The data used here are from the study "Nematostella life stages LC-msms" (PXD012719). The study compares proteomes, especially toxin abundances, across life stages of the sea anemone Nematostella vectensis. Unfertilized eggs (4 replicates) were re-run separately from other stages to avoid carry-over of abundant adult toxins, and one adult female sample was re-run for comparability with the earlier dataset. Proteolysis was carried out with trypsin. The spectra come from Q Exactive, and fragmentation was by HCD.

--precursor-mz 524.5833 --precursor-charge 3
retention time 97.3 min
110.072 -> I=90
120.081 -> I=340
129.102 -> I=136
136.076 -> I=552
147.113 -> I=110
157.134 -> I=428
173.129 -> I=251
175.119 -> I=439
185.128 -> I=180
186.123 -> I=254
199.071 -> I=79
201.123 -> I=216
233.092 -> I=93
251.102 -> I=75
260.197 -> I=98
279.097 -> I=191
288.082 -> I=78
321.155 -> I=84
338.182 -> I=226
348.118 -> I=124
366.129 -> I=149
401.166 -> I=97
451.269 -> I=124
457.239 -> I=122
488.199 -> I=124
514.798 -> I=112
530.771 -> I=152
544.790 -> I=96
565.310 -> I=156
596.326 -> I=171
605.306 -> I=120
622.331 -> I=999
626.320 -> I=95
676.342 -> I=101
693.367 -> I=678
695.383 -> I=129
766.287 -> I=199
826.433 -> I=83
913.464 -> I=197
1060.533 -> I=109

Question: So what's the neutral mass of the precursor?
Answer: Multiplying (m/z − 1.00728) by 3 gives a neutral mass of 1570.728 Da.

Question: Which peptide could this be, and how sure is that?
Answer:
* YDSLGDDLAGNLYR, 0.99

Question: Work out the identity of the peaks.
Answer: 136.08 immonium Y | 157.13 int(LA-CO) | 173.13 int(SL-CO) | 175.12 y1+ | 185.13 int(LA) | 201.12 int(SL) | 251.10 a2+ | 279.10 b2+ | 288.08 int(GDD) | 321.16 y2-NH3+ | 338.18 y2+ | 348.12 b3-H2O+ | 366.13 b3+ | 401.17 int(LGDD) | 451.27 y3+ | 565.31 y4+ | 605.31 y5-NH3+ | 622.33 y5+ | 676.34 y6-NH3+ | 693.37 y6+ | 766.29 b7+

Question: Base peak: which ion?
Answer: The peak at m/z 622.331 belongs to y5+, i.e. the last 5 residues (GNLYR), charge 1+.

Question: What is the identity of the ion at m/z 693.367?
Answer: At m/z 693.367 the ion is y6+, which denotes the last 6 residues (AGNLYR), charge 1+.